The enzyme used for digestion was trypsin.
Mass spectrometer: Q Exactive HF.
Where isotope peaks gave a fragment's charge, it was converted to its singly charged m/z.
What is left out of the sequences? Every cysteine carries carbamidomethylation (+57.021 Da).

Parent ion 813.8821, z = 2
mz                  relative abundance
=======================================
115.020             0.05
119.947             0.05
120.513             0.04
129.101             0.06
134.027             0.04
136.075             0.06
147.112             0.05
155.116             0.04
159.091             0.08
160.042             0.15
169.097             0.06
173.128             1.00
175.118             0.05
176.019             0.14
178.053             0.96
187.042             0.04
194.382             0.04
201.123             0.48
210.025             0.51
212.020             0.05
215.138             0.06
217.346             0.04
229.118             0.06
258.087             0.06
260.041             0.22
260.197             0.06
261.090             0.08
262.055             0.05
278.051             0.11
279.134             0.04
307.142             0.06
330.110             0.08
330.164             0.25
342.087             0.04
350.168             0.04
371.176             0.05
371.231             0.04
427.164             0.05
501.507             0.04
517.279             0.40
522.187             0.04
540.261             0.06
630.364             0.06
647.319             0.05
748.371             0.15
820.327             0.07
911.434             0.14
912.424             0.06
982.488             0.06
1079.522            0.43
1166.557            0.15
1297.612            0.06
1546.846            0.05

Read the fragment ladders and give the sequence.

The precursor at m/z 813.8821 with charge 2+ has a neutral mass of 1625.750 Da.

y series from the C-terminal end, starting value H2O + H+ (19.018):
y1 147.112: +128.094 = K
y2 260.197: +113.085 = L/I
y ion 647.319: +387.122 = a gap, not read here
y ion 748.371: +101.052 = T
y ion 911.434: +163.063 = Y
y ion 1079.522: +168.088 = tentatively A + P, order unknown
y ion 1166.557: +87.035 = S
Between the last y ion and the whole peptide (MH+): 460.20 = a gap, not read here

Take a proton (1.007) as the start and read the b series from the N-terminus:
b2 201.123: +200.116 = tentatively L/I + S, or T + V, order unknown
b3 330.164: +129.041 = E

The complement of y 1166.557 lies 131.04 from b 330.164: M

What the steps support is (200.116 Da)EMS(168.088 Da)YT(387.122 Da)LK; they leave the rest open. Any L could be I.

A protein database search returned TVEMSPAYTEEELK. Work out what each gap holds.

TV accounts for the 200.116 gap (calc. 200.116).
PA accounts for the 168.088 gap (calc. 168.090).
EEE accounts for the 387.122 gap (calc. 387.128).
Calculated mass 1625.749 Da; observed 1625.750 Da.

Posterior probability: 99%
Peak annotations:
a2: 173.128
b2: 201.123
y9: 1079.522
b3: 330.164
y6: 748.371
y10: 1166.557
y7: 911.434
internal EM: 261.090
y2: 260.197
internal PA: 169.097
y9++: 540.261
internal VE: 229.118
y1-H2O: 129.101
imm. Y: 136.075
y1: 147.112
y5: 647.319
y3-H2O: 371.231